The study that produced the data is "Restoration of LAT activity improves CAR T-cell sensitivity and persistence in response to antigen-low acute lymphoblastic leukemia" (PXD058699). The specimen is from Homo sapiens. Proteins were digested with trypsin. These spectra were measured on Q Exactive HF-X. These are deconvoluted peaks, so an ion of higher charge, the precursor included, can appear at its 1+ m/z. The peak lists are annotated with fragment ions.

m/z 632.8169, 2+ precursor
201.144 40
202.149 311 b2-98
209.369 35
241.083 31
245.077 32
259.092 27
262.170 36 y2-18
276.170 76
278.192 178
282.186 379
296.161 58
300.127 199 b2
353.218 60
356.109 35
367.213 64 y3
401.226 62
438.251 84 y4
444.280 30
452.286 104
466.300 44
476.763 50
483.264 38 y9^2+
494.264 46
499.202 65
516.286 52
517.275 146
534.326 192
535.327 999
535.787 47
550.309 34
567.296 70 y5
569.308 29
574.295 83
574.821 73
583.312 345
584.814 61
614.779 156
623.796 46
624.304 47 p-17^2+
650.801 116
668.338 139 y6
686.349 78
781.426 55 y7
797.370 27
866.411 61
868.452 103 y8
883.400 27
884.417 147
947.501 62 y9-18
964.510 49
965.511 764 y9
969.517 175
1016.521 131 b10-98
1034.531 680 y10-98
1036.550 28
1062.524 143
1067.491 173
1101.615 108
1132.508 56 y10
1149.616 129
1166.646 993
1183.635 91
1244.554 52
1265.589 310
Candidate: K(+4)S(ph)PSLTEASEK(+4) [99%]
Modified residues: a SILAC label on K1, phosphorylation on S2 and a SILAC label on K11
Matched intensity: 31%
Bond coverage: 8 of 10
Protein: DNA cross-link repair 1A protein (DCLRE1A, Q6PJP8)
Residues: 237-247
Organism: Homo sapiens